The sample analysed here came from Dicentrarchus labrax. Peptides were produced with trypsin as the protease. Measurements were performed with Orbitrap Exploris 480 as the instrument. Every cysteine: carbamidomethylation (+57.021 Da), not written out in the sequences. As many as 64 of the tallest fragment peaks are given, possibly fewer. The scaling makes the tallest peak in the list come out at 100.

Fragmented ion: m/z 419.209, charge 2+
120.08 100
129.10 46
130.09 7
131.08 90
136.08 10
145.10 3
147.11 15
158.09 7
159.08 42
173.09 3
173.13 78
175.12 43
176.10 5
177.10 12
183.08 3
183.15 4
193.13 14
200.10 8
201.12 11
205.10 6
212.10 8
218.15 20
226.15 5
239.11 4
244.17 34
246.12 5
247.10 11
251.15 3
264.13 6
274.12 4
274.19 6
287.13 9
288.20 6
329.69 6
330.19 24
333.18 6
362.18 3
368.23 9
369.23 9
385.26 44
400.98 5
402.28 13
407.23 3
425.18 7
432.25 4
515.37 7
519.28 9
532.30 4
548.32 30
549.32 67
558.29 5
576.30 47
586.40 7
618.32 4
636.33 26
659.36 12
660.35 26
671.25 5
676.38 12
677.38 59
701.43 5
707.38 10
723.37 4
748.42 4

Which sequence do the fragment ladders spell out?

The neutral mass of the precursor (m/z 419.209, 2+) is 836.403 Da.

y series from the C-terminal end, starting value H2O + H+ (19.018):
y1 147.11: +128.09 = K
y2 218.15: +71.04 = A
y3 333.18: +115.03 = D
y4 432.25: +99.07 = V
y5 519.28: +87.03 = S
y6 576.30: +57.02 = G
y7 723.37: +147.07 = F
Between the last y ion and the whole peptide (MH+): 114.04 = perhaps N, or G + G

These singly charged ions give only part of the sequence: (114.04 Da)FGSVDAK.

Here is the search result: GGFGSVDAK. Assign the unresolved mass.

- GG: calculated 114.043, observed 114.04
Whole peptide: calculated 836.403 Da, measured 836.403.

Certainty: secure, 99%
Fragment ions: 120.08 -> imm. F, 129.10 -> y1-H2O, 130.09 -> y1-NH3, 147.11 -> y1, 201.12 -> y2-NH3, 218.15 -> y2, 333.18 -> y3, 432.25 -> y4, 519.28 -> y5, 558.29 -> y6-H2O, 576.30 -> y6, 723.37 -> y7